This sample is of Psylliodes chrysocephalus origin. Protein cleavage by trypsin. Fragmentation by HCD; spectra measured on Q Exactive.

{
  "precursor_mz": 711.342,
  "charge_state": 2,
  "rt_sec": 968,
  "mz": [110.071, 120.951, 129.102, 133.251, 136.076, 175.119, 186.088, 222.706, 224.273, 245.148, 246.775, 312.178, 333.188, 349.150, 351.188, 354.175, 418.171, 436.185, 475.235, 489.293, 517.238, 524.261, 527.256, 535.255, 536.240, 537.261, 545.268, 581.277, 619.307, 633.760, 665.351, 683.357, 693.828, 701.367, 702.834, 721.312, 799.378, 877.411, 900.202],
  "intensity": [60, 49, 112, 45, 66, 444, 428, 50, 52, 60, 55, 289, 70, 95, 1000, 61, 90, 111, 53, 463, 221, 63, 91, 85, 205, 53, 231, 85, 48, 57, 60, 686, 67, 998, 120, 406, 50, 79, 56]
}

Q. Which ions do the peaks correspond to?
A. y1 +R 175.119, y4 +GTR 489.293, y6 +PD 701.367, y6²⁺ 351.188, y10²⁺ 537.261, b2 +GQ 186.088, b3 +Y 349.150, b4 +S 436.185, b5 +V 535.255, b7 +AD 721.312, y6-H2O 683.357, y7-NH3 799.378, b4-H2O 418.171, b5-H2O 517.238, p-NH3²⁺ 702.834, internal PDGTR 527.256, immonium Y 136.076

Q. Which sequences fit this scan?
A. GQYSVADPDGTRR, probability 99%

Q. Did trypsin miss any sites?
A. The enzyme failed to cut after R12, giving a count of 1.

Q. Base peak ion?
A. The peak at m/z 351.188 comes from y6²⁺, that is, the last 6 residues (PDGTRR), charge 2+.

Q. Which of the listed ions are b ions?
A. b2, b3, b4, b5 and b7.

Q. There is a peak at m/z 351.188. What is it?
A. The m/z 351.188 peak is y6²⁺, meaning the last 6 residues (PDGTRR), charge 2+.